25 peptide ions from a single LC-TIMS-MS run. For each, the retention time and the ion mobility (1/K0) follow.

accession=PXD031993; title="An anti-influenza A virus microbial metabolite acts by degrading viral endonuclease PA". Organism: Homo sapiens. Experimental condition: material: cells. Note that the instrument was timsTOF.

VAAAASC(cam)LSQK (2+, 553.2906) RT 12.9 min; 1/K0 = 0.883
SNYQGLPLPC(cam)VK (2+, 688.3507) RT 52.2 min; 1/K0 = 0.976
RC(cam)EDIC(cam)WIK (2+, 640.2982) RT 32.8 min; 1/K0 = 0.945
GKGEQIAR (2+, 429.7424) RT 6.6 min; 1/K0 = 0.786
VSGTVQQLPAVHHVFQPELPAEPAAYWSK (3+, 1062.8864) RT 64.7 min; 1/K0 = 1.128
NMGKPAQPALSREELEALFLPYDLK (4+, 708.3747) RT 78.4 min; 1/K0 = 0.999
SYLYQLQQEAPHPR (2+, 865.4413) RT 41.6 min; 1/K0 = 1.132
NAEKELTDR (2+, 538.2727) RT 8.0 min; 1/K0 = 0.879
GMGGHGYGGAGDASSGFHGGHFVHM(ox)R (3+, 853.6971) RT 16.8 min; 1/K0 = 1.036
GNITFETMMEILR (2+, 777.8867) RT 87.1 min; 1/K0 = 1.024
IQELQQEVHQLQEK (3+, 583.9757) RT 34.1 min; 1/K0 = 0.863
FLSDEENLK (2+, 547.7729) RT 27.8 min; 1/K0 = 0.867
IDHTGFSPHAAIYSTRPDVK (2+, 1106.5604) RT 29.3 min; 1/K0 = 1.244
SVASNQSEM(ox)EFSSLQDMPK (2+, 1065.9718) RT 47.1 min; 1/K0 = 1.181
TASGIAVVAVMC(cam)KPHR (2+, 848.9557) RT 36.1 min; 1/K0 = 1.181
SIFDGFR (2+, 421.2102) RT 52.3 min; 1/K0 = 0.768
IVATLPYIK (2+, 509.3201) RT 53.8 min; 1/K0 = 0.854
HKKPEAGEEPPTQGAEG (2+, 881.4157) RT 7.3 min; 1/K0 = 1.077
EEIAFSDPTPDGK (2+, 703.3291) RT 35.7 min; 1/K0 = 0.977
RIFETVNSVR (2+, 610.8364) RT 23.8 min; 1/K0 = 0.943
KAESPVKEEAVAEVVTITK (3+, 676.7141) RT 40.2 min; 1/K0 = 0.933
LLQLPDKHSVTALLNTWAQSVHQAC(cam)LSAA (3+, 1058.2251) RT 85.2 min; 1/K0 = 1.119
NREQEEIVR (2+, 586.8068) RT 8.7 min; 1/K0 = 0.904
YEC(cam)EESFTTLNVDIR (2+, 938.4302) RT 59.3 min; 1/K0 = 1.142
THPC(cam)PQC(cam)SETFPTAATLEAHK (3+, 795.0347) RT 33.0 min; 1/K0 = 1.029